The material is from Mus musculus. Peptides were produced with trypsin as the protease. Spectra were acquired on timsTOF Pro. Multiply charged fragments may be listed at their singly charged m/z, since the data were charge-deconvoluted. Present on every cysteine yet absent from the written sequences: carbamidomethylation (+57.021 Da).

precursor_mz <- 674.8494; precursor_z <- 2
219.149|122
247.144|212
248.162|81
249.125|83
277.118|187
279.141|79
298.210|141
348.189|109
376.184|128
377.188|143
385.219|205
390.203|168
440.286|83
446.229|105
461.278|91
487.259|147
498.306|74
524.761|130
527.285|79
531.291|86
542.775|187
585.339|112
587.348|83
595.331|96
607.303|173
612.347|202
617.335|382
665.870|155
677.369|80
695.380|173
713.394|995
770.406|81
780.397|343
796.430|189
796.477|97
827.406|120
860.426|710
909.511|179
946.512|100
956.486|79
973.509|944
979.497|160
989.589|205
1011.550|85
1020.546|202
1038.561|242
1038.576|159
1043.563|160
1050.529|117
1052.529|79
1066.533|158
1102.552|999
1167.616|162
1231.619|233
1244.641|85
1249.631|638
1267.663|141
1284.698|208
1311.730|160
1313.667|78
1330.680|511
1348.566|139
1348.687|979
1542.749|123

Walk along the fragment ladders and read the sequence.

Precursor m/z = 674.8494, charge = 2+, neutral mass = 1347.684 Da.

y ions: C-terminus first, starting mass water plus a proton (19.018):
y2 248.162: +229.144 = possibly K + T
y3 385.219: +137.057 = H
y4 498.306: +113.087 = L/I
y5 612.347: +114.041 = N
y6 713.394: +101.047 = T
y7 860.426: +147.032 = M(+15.99)
y8 973.509: +113.083 = L/I
y9 1102.552: +129.043 = E
y10 1249.631: +147.079 = F
Last y ion to whole peptide (MH+): 99.06 = V

b series (read from the N-terminus; start 1.007, a proton):
b2 247.144: +246.137 = possibly F + V
b3 376.184: +129.040 = E

Reading, N- to C-terminus: VFELM(+15.99)TNLH<gap 229.144> (unresolved stretches are given as masses). L stands for leucine or isoleucine, which have the same mass.

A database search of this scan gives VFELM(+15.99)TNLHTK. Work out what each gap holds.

- TK: calculated 229.143, observed 229.144
Total: 1347.686 Da calculated, 1347.684 Da from the precursor.

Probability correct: 99%
Peak assignments:
y2 248.162
y3 385.219
y4 498.306
y5 612.347
y6 713.394
y7 860.426
y8 973.509
y8(2+) 487.259
y9 1102.552
y10 1249.631
b2 247.144
b3 376.184
y5-NH3 595.331
y6-H2O 695.380
y7-CH4SO 796.430
y8-CH4SO 909.511
y8-NH3 956.486
y9-CH4SO 1038.561
y9-H2O(2+) 542.775
y10-H2O 1231.619
a2 219.149
a3 348.189
precursor 1348.687
internal-FE-CO 249.125
internal-FE 277.118
internal-FEL 390.203